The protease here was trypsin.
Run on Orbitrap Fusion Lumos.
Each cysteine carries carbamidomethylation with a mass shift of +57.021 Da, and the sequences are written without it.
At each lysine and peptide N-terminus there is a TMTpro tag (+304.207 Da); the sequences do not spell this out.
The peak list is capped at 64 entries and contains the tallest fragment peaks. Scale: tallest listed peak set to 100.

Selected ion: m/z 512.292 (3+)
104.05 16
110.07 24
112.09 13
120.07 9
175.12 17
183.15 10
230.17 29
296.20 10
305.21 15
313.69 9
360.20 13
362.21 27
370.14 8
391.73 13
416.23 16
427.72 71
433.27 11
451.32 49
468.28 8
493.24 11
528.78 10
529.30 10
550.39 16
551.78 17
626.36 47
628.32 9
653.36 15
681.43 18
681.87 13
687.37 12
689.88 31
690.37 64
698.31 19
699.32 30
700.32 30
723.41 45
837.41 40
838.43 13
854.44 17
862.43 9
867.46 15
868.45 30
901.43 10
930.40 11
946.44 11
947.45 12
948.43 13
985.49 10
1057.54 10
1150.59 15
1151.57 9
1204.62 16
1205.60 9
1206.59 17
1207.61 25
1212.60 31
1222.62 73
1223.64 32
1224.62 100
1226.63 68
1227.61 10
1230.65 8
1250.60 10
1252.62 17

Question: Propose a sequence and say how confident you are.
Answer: YRDDMVK - strong, 90%

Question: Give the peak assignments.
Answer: 427.72 = b4++; 451.32 = y1+; 837.41 = b4-NH3+; 681.43 = y3+; 854.44 = b4+; 550.39 = y2+; 104.05 = imm. M; 305.21 = tag ion; 112.09 = imm. R-NH3; 493.24 = b5++; 985.49 = b5+; 468.28 = b1+

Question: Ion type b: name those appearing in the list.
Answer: b1, b4 and b5.